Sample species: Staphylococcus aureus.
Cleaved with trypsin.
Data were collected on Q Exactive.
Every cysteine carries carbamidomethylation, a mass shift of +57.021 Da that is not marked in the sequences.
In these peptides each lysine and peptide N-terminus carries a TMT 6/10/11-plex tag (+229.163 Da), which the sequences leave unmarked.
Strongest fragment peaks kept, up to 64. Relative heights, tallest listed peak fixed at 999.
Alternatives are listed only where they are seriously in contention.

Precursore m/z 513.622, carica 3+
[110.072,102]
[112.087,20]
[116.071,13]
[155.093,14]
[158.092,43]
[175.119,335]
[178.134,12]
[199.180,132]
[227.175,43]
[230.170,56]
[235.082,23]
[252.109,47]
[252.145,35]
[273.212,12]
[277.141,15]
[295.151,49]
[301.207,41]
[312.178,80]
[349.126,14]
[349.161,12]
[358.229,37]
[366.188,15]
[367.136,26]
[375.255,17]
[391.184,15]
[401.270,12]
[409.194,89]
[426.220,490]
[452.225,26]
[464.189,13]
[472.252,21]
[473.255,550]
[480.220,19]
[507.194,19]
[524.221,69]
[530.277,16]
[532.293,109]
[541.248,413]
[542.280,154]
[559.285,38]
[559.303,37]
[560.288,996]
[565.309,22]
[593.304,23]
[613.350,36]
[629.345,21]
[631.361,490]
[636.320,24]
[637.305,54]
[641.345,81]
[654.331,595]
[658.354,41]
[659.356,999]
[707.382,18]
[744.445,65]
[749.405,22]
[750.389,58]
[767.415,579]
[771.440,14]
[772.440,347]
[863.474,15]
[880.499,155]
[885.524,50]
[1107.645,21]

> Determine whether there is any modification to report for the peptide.
Nope.

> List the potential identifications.
AGDSVILIDNHR
Posterior probability: 99%

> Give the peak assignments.
659.356	b5
560.288	b4
654.331	y5
767.415	y6
473.255	b3
631.361	a5
426.220	y3
541.248	y4
772.440	b6
175.119	y1
880.499	y7
542.280	b4-18
199.180	IL-28 internal
532.293	a4
110.072	immonium H
409.194	y3-17
641.345	b5-18
312.178	y2
524.221	y4-17
744.445	a6
750.389	y6-17
230.170	tag ion
637.305	y5-17
885.524	b7
295.151	y2-17
252.109	NH internal
227.175	IL internal
158.092	y1-17
301.207	b1
358.229	b2
367.136	DNH internal
636.320	y5-18
749.405	y6-18
112.087	immonium R-17
480.220	IDNH internal
863.474	y7-17
273.212	a1

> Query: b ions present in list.
b1, b2, b3, b4, b5, b6 and b7.

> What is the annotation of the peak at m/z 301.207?
Assignment for m/z 301.207: b1, i.e. the first residue (A), charge 1+.